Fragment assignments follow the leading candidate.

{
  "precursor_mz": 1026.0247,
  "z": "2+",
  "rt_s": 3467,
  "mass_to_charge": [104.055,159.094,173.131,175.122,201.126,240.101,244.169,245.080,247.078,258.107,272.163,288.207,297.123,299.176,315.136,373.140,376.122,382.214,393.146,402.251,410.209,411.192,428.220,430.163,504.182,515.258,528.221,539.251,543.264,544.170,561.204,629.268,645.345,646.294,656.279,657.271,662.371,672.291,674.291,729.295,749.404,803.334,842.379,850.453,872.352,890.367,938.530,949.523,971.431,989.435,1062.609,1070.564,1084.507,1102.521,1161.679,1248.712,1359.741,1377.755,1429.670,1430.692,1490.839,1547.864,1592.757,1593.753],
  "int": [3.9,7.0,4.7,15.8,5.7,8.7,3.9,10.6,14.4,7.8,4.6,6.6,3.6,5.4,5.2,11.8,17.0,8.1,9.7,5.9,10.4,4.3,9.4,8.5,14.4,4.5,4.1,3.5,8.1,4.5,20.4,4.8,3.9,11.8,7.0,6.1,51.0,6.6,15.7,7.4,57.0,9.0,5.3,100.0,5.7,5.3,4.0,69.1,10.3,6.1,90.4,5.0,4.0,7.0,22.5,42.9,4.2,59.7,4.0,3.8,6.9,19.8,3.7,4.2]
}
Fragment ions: 175.122 is y1 | 288.207 is y2 | 402.251 is y3 | 662.371 is y5 | 749.404 is y6 | 850.453 is y7 | 949.523 is y8 | 1062.609 is y9 | 1161.679 is y10 | 1248.712 is y11 | 1377.755 is y12 | 1490.839 is y13 | 1547.864 is y14 | 247.078 is b2 | 376.122 is b3 | 504.182 is b4 | 561.204 is b5 | 674.291 is b6 | 803.334 is b7 | 890.367 is b8 | 989.435 is b9 | 1102.521 is b10 | 645.345 is y5-17 | 1359.741 is y12-18 | 656.279 is b6-18 | 872.352 is b8-18 | 971.431 is b9-18 | 1084.507 is b10-18 | 646.294 is a6 | 173.131 is internal VT-28 | 201.126 is internal VT | 245.080 is internal DE | 297.123 is internal EQG-18 | 299.176 is internal QGI | 315.136 is internal EQG | 373.140 is internal DEQ | 428.220 is internal EQGI | 430.163 is internal DEQG | 104.055 is Imm-M
Call: MDEQGIESVLVTSPYNLR, very high
Mods: none
Calculated monoisotopic mass: 2050.0041 Da
Precursor mass error: +15.0 ppm
Cleavages seen: 15 of 17
Neutral mass: 2050.035 Da

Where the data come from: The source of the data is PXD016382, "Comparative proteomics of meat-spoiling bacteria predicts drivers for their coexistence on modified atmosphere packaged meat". Experimental condition: material: bacterial cells; medium: meat simulation medium; time: exponential growth phase. Cleaved with trypsin. Recorded with HCD fragmentation (instrument: Q Exactive HF-X).